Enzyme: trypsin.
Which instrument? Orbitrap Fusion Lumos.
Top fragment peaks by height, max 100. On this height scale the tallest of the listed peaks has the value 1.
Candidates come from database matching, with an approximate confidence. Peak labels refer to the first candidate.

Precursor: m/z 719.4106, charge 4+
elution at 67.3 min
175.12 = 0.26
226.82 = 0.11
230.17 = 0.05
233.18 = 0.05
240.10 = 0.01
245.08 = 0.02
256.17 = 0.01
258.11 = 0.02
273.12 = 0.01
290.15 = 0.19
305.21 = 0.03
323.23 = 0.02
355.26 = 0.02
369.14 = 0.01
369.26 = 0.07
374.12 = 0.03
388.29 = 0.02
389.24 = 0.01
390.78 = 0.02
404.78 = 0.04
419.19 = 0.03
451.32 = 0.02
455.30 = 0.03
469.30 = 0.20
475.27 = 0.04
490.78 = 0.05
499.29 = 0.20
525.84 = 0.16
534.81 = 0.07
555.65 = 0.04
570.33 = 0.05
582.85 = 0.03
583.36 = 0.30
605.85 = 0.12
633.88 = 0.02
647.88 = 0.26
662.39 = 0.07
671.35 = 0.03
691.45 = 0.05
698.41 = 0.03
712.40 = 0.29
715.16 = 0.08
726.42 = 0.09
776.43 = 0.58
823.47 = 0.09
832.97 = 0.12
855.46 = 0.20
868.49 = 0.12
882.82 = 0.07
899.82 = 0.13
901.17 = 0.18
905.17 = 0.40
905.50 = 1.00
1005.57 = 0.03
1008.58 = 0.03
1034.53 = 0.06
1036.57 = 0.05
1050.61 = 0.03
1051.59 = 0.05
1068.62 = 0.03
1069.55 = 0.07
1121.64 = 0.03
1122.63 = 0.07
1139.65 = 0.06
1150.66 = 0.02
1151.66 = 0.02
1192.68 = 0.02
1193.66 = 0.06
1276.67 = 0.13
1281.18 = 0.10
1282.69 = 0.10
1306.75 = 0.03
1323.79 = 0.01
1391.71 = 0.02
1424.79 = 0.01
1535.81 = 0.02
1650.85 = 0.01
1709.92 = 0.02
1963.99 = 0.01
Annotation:
- y1 +R, 175.12
- y2 +D, 290.15
- y3 +E, 419.19
- y8^2, 499.29
- y9 +A, 1068.62
- y9^2, 534.81
- y10 +A, 1139.65
- y10^2, 570.33
- y11^2 +A, 605.85
- y12^2 +L, 662.39
- y13^2 +Q, 726.42
- y15 +EE, 1709.92
- y15^2, 855.46
- y19^2, 1069.55
- b1^2 +(tmtpro)-K(tmtpro), 369.26
- b2^2 +A, 404.78
- b3^2 +E, 469.30
- b4^2 +I, 525.84
- b5^2 +D, 583.36
- b6^2 +E, 647.88
- b7^2 +E, 712.40
- b8^2 +Q, 776.43
- b9^2 +L, 832.97
- b10^2 +A, 868.49
- b16^2, 1150.66
- y2-17, 273.12
- y5-17, 671.35
- y8-17^2, 490.78
- y9-18, 1050.61
- y9-17, 1051.59
- y10-18, 1121.64
- y10-17, 1122.63
- y11-18, 1192.68
- y11-17, 1193.66
- y12-17, 1306.75
- p-17^4, 715.16
- EQ-18 internal, 240.10
- DE internal, 245.08
- LAA internal, 256.17
- EQ internal, 258.11
- DEE internal, 374.12
- cleaved tag, 305.21
Potential peptides:
1) (tmtpro)-K(tmtpro)AEIDEEQLAAAPVIIREDR, probability 99%
Precursor error: +0.9 ppm
Share of listed intensity explained: 58%
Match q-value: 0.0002
Precursor neutral mass: 2873.613 Da